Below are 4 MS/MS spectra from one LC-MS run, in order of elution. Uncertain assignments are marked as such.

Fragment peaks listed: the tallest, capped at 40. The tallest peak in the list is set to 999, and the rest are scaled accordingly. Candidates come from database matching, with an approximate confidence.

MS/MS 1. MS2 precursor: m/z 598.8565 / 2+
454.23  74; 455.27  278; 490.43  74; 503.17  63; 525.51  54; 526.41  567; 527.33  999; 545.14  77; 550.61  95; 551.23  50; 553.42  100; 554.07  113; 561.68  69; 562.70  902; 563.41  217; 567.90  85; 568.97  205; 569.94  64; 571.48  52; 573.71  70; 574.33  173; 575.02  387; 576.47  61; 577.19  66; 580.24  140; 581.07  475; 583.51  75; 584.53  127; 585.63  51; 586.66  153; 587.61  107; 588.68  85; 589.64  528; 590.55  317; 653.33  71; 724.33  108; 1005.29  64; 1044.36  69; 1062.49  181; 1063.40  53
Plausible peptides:
* K[+6.0201]GPALAIQSGDK[+6.0201] | long shot
Observed mass: 1195.698 Da
Ion assignments: 455.27 b(5)-H2O, 526.41 b(6)-H2O, 527.33 b(6)-NH3, 589.64 precursor-H2O^2, 653.33 y(6), 724.33 y(7), 1062.49 y(11), 1063.40 y(11)+i

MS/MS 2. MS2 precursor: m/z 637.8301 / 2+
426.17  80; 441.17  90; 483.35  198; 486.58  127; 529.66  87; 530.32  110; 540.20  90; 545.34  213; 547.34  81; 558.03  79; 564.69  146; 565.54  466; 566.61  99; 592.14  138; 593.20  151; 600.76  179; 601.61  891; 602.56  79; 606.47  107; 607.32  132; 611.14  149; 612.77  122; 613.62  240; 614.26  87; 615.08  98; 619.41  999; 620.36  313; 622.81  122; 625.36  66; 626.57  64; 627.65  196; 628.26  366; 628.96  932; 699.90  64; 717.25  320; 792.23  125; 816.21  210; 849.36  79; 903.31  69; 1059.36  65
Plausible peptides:
* AAQTSVAYGC[+57.0215]IK[+6.0201] | near certain
Modifications: carbamidomethylation on C10 and a heavy SILAC label on K12 | Chemical formula: C48[13C]6H89N15O18S | Intensity explained: 29% | Cleavages seen: 5 of 11 | Observed mass: 1273.646 Da | Residues whose order the peaks leave open: A1-T4, A7-Y8, C10-K12
Ion assignments: 426.17 y(3), 441.17 b(5)-H2O, 483.35 y(4), 540.20 b(6)-H2O, 558.03 b(6), 611.14 b(7)-H2O, 628.96 precursor-H2O^2, 717.25 y(6), 792.23 b(8), 816.21 y(7), 849.36 b(9), 903.31 y(8)

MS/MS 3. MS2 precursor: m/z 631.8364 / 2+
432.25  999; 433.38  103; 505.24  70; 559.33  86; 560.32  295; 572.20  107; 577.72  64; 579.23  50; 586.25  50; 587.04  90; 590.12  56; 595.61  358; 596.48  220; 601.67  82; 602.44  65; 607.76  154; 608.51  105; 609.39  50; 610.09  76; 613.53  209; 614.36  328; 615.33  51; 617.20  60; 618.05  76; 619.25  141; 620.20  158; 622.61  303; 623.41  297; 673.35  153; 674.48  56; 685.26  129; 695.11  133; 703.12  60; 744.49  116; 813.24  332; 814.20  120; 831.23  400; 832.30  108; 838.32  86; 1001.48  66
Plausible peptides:
* TC[+57.0215]GSLALQPPGR[+6.0201] | very likely
Modifications: carbamidomethylation on C2 and a heavy SILAC label on R12 | Chemical formula: C46[13C]6H89N17O17S | Intensity explained: 37% | Cleavages seen: 5 of 11 | Observed mass: 1261.658 Da | Residues whose order the peaks leave open: T1-C2, G3-L5, P9-R12
Ion assignments: 432.25 y(4), 433.38 y(4)+i, 560.32 y(5), 572.20 b(6)-H2O, 590.12 b(6), 622.61 precursor-H2O^2, 673.35 y(6), 674.48 y(6)+i, 685.26 b(7)-H2O, 744.49 y(7), 1001.48 y(10)

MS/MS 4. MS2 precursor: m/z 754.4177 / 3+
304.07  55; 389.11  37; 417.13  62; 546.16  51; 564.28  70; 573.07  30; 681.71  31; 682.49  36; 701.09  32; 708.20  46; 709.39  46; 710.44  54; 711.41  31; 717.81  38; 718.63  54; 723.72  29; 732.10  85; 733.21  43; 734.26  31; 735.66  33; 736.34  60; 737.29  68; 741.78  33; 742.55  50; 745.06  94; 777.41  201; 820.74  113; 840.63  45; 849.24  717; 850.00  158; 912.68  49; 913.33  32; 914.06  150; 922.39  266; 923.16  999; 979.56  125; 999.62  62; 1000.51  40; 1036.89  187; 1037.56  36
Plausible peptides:
* TSDIFGSPVTATAPLAHPNK[+6.0201]PK[+6.0201] | very likely
Modifications: a heavy SILAC label on K20 and a heavy SILAC label on K22 | Chemical formula: C89[13C]12H161N27O31 | Intensity explained: 63% | Cleavages seen: 6 of 21 | Observed mass: 2260.231 Da | Residues whose order the peaks leave open: T1-S2, P8-K22
Ion assignments: 304.07 b(3), 417.13 b(4), 546.16 b(5)-H2O, 564.28 b(5), 708.20 b(7), 777.41 y(15)^2, 820.74 y(16)^2, 849.24 y(17)^2, 914.06 y(18)-H2O^2, 923.16 y(18)^2, 979.56 y(19)^2, 1036.89 y(20)^2

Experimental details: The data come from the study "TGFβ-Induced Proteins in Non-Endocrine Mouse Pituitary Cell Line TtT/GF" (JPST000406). This one is from Mus musculus. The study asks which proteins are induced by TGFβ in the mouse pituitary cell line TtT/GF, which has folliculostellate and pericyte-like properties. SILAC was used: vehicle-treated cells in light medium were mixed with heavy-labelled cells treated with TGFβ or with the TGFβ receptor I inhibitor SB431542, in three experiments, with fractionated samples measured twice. Experimental condition: strain: TtT/GF; material: cultured cells; silac mix: vehicle (light) and SB431542 TGFβ receptor I inhibitor (heavy); fraction: fraction 20. Enzyme used for proteolysis: trypsin. The spectra were recorded on LTQ Orbitrap. Fragment m/z values are accurate only to about 0.5.